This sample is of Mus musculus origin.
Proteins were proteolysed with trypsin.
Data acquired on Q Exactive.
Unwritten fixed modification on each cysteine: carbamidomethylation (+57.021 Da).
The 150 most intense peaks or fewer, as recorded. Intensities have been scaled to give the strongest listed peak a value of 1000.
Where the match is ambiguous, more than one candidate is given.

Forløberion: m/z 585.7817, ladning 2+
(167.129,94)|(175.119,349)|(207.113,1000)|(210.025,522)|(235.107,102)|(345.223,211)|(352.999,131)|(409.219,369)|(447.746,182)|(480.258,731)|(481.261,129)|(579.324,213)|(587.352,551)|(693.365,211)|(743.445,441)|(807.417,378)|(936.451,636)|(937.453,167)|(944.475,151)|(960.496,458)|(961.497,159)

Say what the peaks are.
175.119 -> y1 +R, 409.219 -> y3 +SF, 480.258 -> y4 +A, 579.324 -> y5 +V, 693.365 -> y6 +N, 807.417 -> y7 +N, 936.451 -> y8 +E, 235.107 -> b2 +SF, 207.113 -> a2, 481.261 -> y4+i, 937.453 -> y8+i

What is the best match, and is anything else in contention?
1. SFENNVASFR [confident]

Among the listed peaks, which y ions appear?
y1, y3, y4, y5, y6, y7 and y8.

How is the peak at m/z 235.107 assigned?
The ion b2 gives the peak at m/z 235.107; it corresponds to the first 2 residues (SF), charge 1+.

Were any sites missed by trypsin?
Missed cleavages: none.

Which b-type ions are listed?
b2.